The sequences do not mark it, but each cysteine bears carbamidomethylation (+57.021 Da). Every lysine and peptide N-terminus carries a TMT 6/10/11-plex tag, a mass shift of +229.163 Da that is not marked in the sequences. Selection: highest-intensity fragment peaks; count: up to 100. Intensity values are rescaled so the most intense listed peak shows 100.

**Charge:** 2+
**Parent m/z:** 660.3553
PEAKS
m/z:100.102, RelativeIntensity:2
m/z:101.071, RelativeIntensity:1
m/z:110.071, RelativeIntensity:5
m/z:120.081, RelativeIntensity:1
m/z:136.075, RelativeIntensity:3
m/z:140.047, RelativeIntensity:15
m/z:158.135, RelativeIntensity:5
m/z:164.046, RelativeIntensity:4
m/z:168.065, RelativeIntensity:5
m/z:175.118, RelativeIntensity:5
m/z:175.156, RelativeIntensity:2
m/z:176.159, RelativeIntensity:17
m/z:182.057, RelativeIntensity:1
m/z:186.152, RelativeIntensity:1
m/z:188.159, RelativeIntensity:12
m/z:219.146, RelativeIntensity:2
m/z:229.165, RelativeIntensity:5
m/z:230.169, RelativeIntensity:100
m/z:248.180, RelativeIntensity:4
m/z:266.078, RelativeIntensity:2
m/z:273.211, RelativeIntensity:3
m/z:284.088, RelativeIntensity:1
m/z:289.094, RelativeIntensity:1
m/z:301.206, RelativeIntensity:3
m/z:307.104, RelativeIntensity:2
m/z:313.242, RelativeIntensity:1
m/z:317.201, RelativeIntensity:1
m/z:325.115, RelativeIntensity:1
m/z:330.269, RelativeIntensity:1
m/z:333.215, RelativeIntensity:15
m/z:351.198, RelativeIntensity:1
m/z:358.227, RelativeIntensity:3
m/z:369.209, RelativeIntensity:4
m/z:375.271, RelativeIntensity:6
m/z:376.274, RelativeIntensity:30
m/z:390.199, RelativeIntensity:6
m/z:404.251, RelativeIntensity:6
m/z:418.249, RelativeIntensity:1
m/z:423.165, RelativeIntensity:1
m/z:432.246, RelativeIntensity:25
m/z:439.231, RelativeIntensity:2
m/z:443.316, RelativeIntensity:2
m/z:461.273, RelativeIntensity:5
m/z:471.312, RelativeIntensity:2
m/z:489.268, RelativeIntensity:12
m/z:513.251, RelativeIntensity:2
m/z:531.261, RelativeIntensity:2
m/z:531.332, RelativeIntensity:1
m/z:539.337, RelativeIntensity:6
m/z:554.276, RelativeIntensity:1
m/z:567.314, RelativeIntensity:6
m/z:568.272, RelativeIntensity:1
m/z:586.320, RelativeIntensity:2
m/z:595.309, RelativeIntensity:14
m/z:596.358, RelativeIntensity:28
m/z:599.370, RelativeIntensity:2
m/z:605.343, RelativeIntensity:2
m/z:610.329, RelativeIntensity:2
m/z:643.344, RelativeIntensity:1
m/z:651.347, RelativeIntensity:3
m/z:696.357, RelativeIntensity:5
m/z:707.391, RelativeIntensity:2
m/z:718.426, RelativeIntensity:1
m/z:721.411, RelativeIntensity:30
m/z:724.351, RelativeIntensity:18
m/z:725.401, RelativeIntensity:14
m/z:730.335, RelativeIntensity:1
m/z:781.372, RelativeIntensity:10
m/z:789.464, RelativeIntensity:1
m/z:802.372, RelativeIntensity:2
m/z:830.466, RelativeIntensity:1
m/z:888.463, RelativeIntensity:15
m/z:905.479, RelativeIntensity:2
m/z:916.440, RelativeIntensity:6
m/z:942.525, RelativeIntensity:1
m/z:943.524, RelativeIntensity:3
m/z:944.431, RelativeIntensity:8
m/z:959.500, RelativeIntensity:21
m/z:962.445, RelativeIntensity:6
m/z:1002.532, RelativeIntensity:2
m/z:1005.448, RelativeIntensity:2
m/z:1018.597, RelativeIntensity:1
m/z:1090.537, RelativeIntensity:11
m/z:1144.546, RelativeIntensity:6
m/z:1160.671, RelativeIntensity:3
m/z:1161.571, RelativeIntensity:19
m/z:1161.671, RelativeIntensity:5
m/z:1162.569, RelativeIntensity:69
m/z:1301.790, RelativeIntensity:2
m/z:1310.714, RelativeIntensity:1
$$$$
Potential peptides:
1) MAYEGYK | 0.99
Elemental formula: C55[13C]8H96N10[15N]2O16S
Calculated monoisotopic mass: 1318.6997 Da
Cleavages seen: 6 of 6
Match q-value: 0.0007
Protein match: Uncharacterized protein (NEMVEDRAFT_v1g116629, A7SFL4)
Residues: 332-338
Organism: Nematostella vectensis
Residues whose order the peaks leave open: none
Peak annotations:
imm. Y: 136.08
tag ion: 230.17
a1: 333.22
y1: 376.27
a2: 404.25
b2: 432.25
y2: 539.34
a3: 567.31
b3: 595.31
y3: 596.36
p-H2O^2: 651.35
a4: 696.36
y4-H2O: 707.39
b4: 724.35
y4: 725.40
b5: 781.37
y5: 888.46
a6: 916.44
b6: 944.43
y6: 959.50

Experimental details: Taxon: Nematostella vectensis. Conditions of this sample: material: decellularized mesoglea (extracellular matrix). Digestion protease: trypsin. Measurements were performed with Q Exactive as the instrument.